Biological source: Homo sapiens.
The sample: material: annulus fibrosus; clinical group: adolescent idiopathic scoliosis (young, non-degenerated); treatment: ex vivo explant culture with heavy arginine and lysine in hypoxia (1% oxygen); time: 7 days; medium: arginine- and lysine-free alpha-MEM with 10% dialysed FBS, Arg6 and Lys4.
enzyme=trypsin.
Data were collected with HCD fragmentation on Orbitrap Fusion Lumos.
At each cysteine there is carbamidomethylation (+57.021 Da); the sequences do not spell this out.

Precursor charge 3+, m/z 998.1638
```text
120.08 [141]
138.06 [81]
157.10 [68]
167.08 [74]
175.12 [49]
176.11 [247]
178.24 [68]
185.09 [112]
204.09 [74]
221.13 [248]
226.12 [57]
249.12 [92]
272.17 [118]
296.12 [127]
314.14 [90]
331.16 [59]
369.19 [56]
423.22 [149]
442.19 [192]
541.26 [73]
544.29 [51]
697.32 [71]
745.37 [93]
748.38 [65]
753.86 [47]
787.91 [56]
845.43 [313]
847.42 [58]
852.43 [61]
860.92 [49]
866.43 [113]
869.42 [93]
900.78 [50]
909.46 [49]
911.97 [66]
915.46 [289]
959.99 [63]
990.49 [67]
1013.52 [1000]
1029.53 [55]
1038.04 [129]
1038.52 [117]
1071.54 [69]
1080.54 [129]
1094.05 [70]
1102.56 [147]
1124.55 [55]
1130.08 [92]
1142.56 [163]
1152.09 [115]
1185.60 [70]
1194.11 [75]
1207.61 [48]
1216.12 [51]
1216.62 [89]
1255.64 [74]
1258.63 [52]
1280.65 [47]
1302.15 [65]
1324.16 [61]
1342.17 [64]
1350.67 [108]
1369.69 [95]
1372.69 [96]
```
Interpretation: unassigned
Measured neutral mass: 2991.470 Da